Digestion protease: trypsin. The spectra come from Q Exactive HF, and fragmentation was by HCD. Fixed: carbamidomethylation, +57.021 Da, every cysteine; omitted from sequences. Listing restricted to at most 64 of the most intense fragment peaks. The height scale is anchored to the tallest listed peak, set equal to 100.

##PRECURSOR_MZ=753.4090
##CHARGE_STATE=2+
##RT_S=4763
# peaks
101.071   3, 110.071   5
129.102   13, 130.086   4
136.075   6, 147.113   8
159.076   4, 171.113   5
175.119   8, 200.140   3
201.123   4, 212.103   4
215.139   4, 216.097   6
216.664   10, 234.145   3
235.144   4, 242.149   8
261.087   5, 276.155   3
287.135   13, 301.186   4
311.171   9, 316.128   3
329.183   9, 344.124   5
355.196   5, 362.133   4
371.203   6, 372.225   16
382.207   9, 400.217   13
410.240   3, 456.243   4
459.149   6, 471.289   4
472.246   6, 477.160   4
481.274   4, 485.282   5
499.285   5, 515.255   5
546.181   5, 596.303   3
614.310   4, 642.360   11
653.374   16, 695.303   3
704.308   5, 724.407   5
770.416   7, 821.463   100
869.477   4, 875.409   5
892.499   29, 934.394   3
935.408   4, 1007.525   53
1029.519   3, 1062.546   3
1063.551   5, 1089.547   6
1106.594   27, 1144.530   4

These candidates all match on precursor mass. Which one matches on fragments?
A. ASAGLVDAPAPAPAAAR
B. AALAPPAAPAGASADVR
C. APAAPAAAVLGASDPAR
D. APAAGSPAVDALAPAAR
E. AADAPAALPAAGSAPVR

A (ASAGLVDAPAPAPAAAR). Ion types: b and y; matched: 13 for A, 1 for B, 2 for C, 3 for D and 1 for E.

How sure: secure, 99%
Fragment annotation: 821.463: y9; 1007.525: y11; 892.499: y10; 1106.594: y12; 372.225: a5; 653.374: y7; 400.217: b5; 287.135: b4; 311.171: internal APAA; 382.207: b5-H2O; 329.183: internal SAGL; 175.119: y1; 242.149: internal AGL; 216.097: internal SAG; 371.203: y4-NH3; 485.282: y5; 499.285: b6; 171.113: internal GL; 724.407: y8; 159.076: b2; 481.274: b6-H2O; 614.310: b7; 212.103: b3-H2O; 471.289: a6; 596.303: b7-H2O